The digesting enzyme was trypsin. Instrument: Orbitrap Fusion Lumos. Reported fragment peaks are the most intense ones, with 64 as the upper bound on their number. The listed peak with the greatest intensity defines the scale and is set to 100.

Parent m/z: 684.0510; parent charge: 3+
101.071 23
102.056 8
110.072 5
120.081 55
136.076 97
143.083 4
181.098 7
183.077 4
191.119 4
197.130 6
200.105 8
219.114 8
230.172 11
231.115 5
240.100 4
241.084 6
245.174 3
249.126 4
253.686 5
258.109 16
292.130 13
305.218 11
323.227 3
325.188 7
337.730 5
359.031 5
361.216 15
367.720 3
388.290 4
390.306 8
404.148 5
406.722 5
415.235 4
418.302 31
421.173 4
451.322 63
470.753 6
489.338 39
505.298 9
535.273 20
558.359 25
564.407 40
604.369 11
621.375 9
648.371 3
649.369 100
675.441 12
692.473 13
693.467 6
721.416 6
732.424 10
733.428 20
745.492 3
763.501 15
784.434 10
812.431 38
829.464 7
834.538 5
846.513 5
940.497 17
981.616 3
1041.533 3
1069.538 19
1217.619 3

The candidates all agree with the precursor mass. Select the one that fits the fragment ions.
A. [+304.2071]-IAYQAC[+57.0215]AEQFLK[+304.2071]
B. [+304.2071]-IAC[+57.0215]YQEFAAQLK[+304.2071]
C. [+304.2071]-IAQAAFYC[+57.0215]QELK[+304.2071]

B: [+304.2071]-IAC[+57.0215]YQEFAAQLK[+304.2071]. Compare the matched b and y ions: 4 for A, 12 for B and 4 for C.

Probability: 99%
Annotated peaks: b3 (649.369), imm(Y) (136.076), y1 (451.322), imm(F) (120.081), y2 (564.407), b2 (489.338), b4 (812.431), b1 (418.302), imm(Q) (101.071), b6 (1069.538), b5 (940.497), internal-QE (258.109), y4 (763.501), y3 (692.473), internal-YQ (292.130), y3-NH3 (675.441), tag ion (305.218), a4 (784.434), a3 (621.375), imm(E) (102.056), a1 (390.306), internal-AQ (200.105), internal-FA (219.114), y5 (834.538), internal-YQE (421.173), internal-QE-H2O (240.100), internal-AA (143.083), internal-FA-CO (191.119), y6 (981.616), y4-H2O (745.492)